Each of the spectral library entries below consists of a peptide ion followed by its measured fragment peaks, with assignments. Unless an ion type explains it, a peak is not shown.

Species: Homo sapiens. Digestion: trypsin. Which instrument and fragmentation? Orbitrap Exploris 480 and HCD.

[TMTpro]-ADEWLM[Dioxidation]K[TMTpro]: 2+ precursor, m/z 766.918
159.092;0.148 [imm(W)],
305.214;0.827 [cleaved tag],
348.256;0.177 [a1],
376.251;0.392 [b1],
451.319;1.000 [y1],
491.276;0.485 [b2],
592.325;0.114 [a3],
614.349;0.429 [y2],
620.318;0.398 [b3],
727.433;0.324 [y3],
806.398;0.455 [b4],
913.514;0.199 [y4],
919.483;0.371 [b5],
1042.556;0.239 [y5],
1082.517;0.323 [b6],
1157.583;0.129 [y6]
Est. probability: 90%

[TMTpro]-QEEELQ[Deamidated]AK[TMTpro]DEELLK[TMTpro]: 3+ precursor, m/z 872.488
305.214;0.713 [cleaved tag],
433.271;0.200 [b1],
451.319;1.000 [y1],
562.315;0.158 [b2],
564.403;0.416 [y2],
677.486;0.225 [y3],
691.358;0.130 [b3],
777.472;0.138 [y8^2],
806.534;0.121 [y4],
820.400;0.259 [b4],
840.946;0.223 [b9^2],
866.488;0.117 [parent-H2O^3],
905.471;0.150 [b10^2],
935.572;0.238 [y5],
969.988;0.216 [b11^2],
970.495;0.306 [b11^2 iso1],
1026.530;0.209 [b12^2],
1050.599;0.206 [y6],
1062.522;0.356 [b6],
1083.076;0.141 [b13^2]
Est. probability: 98%

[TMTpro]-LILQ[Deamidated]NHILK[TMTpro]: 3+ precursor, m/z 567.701
110.071;1.000 [imm(H)],
223.155;0.054 [int(HI-CO)],
224.114;0.045 [int(NH-CO)],
243.133;0.013 [int(LQ[Deamidated])],
251.150;0.023 [int(HI)],
252.108;0.040 [int(NH)],
305.214;0.082 [cleaved tag],
365.192;0.014 [int(NHI)],
381.151;0.015 [int(Q[Deamidated]NH)],
390.303;0.032 [a1],
407.775;0.015 [y4^2],
418.297;0.164 [b1],
451.319;0.254 [y1],
503.386;0.016 [a2],
503.803;0.016 [b6-H2O^2],
504.295;0.039 [b6-NH3^2],
512.808;0.113 [b6^2],
531.381;0.241 [b2],
562.026;0.012 [parent-NH3^3],
564.402;0.567 [y2],
644.465;0.163 [b3],
677.486;0.174 [y3],
745.512;0.023 [a4],
773.508;0.278 [b4],
814.544;0.030 [y4],
859.556;0.052 [a5],
887.549;0.487 [b5],
928.585;0.013 [y5],
1007.584;0.028 [b6-NH3],
1024.609;0.023 [b6]
Est. probability: 99%